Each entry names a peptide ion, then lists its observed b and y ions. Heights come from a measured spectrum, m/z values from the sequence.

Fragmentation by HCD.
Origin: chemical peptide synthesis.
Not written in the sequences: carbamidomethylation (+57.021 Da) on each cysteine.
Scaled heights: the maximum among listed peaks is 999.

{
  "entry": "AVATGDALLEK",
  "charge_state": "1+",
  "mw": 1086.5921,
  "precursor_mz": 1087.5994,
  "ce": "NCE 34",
  "peak_list": [[586.283, 999, "b7"], [573.361, 939, "y5"], [389.239, 799, "y3"], [502.324, 789, "y4"], [699.367, 699, "b8"], [515.246, 569, "b6"], [276.155, 480, "y2"], [917.494, 450, "y9"], [745.409, 360, "y7"], [846.457, 360, "y8"], [242.150, 330, "b3"], [171.113, 290, "b2"], [147.113, 260, "y1"], [343.198, 190, "b4"], [812.451, 170, "b9"], [688.388, 160, "y6"], [941.494, 100, "b10"], [400.219, 90, "b5"], [1016.562, 50, "y10"]]
}

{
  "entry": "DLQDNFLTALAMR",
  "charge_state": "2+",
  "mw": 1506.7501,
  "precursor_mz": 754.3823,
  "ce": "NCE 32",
  "peak_list": [[775.449, 999, "y7"], [662.365, 829, "y6"], [1151.588, 789, "y10"], [1036.561, 460, "y9"], [922.518, 450, "y8"], [229.118, 370, "b2"], [377.197, 320, "y3"], [561.318, 300, "y5"], [175.119, 250, "y1"], [490.281, 210, "y4"], [357.177, 170, "b3"], [1279.646, 170, "y11"], [306.159, 160, "y2"], [733.315, 130, "b6"]]
}

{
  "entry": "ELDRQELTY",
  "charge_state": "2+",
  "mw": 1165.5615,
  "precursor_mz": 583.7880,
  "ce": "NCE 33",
  "peak_list": [[771.363, 999, "b6"], [182.081, 829, "y1"], [884.447, 629, "b7"], [283.129, 579, "y2"], [985.495, 240, "b8"], [924.442, 190, "y7"], [642.321, 140, "b5"], [514.262, 90, "b4"], [243.134, 50, "b2"], [809.415, 40, "y6"], [493.251, 30, "b8^2+"], [386.185, 20, "b6^2+"]]
}

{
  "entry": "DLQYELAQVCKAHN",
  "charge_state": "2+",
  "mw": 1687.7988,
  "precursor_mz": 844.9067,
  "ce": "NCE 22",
  "peak_list": [[778.880, 999, "b13^2+"], [270.120, 333, "y2"], [357.177, 333, "b3"], [629.282, 333, "y5"], [927.447, 333, "y8"]]
}

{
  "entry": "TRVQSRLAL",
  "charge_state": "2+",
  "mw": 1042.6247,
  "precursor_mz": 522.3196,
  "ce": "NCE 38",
  "peak_list": [[786.483, 999, "y7"], [687.415, 589, "y6"], [364.712, 579, "b6^2+"], [559.356, 310, "y5"], [485.283, 270, "b4"], [132.102, 240, "y1"], [203.139, 230, "y2"], [258.156, 210, "b2"], [456.772, 200, "b8^2+"], [471.796, 140, "y8^2+"], [357.224, 100, "b3"], [421.254, 90, "b7^2+"], [572.315, 90, "b5"], [472.324, 60, "y4"], [316.223, 20, "y3"], [344.211, 10, "y6^2+"]]
}

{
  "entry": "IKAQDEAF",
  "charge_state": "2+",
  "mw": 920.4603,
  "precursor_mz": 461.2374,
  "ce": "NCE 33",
  "peak_list": [[166.086, 999, "y1"], [237.123, 160, "y2"], [685.352, 100, "b6"], [756.389, 80, "b7"], [242.186, 70, "b2"], [556.309, 70, "b5"], [808.384, 70, "y7"], [313.223, 40, "b3"], [343.179, 30, "b6^2+"], [441.282, 20, "b4"]]
}

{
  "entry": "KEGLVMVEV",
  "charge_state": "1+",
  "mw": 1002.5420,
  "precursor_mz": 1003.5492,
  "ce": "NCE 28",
  "peak_list": [[757.428, 999, "b7"], [527.319, 609, "b5"], [658.359, 569, "b6"], [886.470, 509, "b8"], [428.250, 160, "b4"], [258.145, 90, "b2"], [315.166, 30, "b3"], [346.197, 30, "y3"], [247.129, 20, "y2"], [477.238, 20, "y4"], [875.454, 20, "y8"]]
}

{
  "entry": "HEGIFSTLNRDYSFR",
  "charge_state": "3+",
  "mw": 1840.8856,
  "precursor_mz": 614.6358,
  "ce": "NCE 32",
  "peak_list": [[788.399, 999, "y13^2+"], [852.921, 779, "y14^2+"], [267.109, 310, "b2"], [703.347, 170, "y11^2+"], [572.283, 140, "y4"], [175.119, 80, "y1"], [759.889, 60, "y12^2+"], [629.812, 50, "y10^2+"], [409.219, 40, "y3"], [437.214, 40, "b4"], [635.812, 30, "b11^2+"], [687.310, 30, "y5"], [760.860, 30, "b13^2+"], [324.130, 20, "b3"], [584.283, 20, "b5"], [834.394, 20, "b14^2+"]]
}

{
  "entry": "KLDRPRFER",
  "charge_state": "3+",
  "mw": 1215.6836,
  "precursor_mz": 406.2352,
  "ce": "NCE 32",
  "peak_list": [[175.119, 999, "y1"], [430.746, 999, "y6^2+"], [352.696, 692, "y5^2+"], [544.802, 692, "y8^2+"], [357.213, 307, "b3"], [488.260, 307, "y7^2+"], [451.230, 230, "y3"], [521.793, 230, "b8^2+"], [704.384, 154, "y5"], [383.738, 77, "b6^2+"]]
}

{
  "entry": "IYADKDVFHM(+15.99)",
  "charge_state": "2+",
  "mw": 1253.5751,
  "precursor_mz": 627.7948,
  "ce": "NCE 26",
  "peak_list": [[978.435, 999, "y8"], [571.253, 906, "y9^2+"], [277.155, 465, "b2"], [489.721, 441, "y8^2+"], [907.398, 302, "y7"], [303.112, 279, "y2"], [545.272, 232, "b9^2+"], [166.053, 209, "y1"], [664.276, 209, "y5"], [952.477, 209, "b8"], [549.249, 186, "y4"], [1141.498, 139, "y9"], [450.181, 116, "y3"], [792.371, 116, "y6"], [463.219, 93, "b4"], [706.341, 93, "b6"], [1089.536, 93, "b9"]]
}

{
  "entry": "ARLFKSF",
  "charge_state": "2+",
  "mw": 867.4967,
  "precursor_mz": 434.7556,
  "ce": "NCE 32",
  "peak_list": [[616.393, 999, "b5"], [166.086, 649, "y1"], [488.298, 539, "b4"], [352.216, 519, "b6^2+"], [253.118, 480, "y2"], [228.146, 150, "b2"], [341.230, 130, "b3"], [703.425, 90, "b6"], [381.213, 50, "y3"], [308.700, 30, "b5^2+"], [641.366, 10, "y5"]]
}